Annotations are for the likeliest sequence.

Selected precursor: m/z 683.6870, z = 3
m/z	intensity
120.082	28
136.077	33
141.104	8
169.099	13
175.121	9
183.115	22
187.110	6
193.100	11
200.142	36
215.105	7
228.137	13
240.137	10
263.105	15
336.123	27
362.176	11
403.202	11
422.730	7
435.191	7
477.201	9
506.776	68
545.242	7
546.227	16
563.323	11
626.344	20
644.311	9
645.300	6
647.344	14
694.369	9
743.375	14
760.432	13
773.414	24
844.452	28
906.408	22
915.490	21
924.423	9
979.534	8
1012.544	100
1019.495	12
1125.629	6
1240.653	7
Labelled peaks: y1 at 175.121, y5 at 626.344, y6 at 773.414, y7 at 844.452, y7++ at 422.730, y8 at 915.490, y9 at 1012.544, y9++ at 506.776, y10 at 1125.629, y10++ at 563.323, y11 at 1240.653, y12++ at 694.369, b2 at 228.137, b8 at 924.423, b5-H2O at 545.242, b5-NH3 at 546.227, b6-H2O at 644.311, b6-NH3 at 645.300, b8-H2O at 906.408, b9-H2O at 1019.495, a2 at 200.142, internal PA-CO at 141.104, internal PA at 169.099, internal DV-CO at 187.110, internal DV at 215.105, internal PAA at 240.137, internal FD at 263.105, internal GYD at 336.123, internal DVF at 362.176, internal VGYD at 435.191, internal DVFD at 477.201, Imm-F at 120.082, Imm-Y at 136.077
Interpretation: QVGYDVFDLPAAFSNHIR
Reliability: confident, 99%
Elemental formula: C94H137N25O27; Calculated monoisotopic mass: 2048.0116 Da; Precursor mass error: +13.5 ppm; Cleavages seen: 10 of 17; Precursor neutral mass: 2048.039 Da

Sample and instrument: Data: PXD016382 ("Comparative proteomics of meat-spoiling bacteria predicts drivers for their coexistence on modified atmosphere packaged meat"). Experimental condition: material: bacterial cells; medium: meat simulation medium; time: exponential growth phase. Proteolysis: trypsin. Spectra were acquired by HCD fragmentation; the instrument was Q Exactive HF-X.